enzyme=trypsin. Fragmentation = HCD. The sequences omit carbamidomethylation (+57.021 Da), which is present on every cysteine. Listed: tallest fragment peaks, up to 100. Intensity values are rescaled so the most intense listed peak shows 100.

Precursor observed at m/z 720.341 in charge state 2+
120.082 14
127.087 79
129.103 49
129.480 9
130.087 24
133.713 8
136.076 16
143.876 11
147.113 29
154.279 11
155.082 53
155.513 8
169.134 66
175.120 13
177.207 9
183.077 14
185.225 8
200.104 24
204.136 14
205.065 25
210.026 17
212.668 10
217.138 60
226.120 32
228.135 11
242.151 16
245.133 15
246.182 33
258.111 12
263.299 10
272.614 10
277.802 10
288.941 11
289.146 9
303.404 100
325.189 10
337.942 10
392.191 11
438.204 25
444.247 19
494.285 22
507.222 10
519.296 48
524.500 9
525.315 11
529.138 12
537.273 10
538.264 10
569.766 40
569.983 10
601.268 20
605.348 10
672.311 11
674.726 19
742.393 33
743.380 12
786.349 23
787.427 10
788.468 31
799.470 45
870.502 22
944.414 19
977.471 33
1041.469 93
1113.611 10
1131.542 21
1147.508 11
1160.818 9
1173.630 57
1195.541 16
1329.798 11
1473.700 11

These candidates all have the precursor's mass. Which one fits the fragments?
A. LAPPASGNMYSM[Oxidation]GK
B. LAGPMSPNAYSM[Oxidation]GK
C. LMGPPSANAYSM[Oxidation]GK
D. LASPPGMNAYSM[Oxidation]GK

C fits best.

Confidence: 0.99
Fragment matches: 1041.47 y10+; 217.14 a2+; 129.10 y1-H2O+; 569.77 y11++; 977.47 y10-CH4SO+; 147.11 y1+; 438.20 y4+; 130.09 y1-NH3+; 786.35 y7+; 1131.54 y12-CH4SO+; 601.27 y5+; 944.41 y9+; 136.08 Imm-Y; 1195.54 y12+; 245.13 b2+; 204.14 y2+; 672.31 y6+; 538.26 PPSANA internal; 537.27 y5-CH4SO+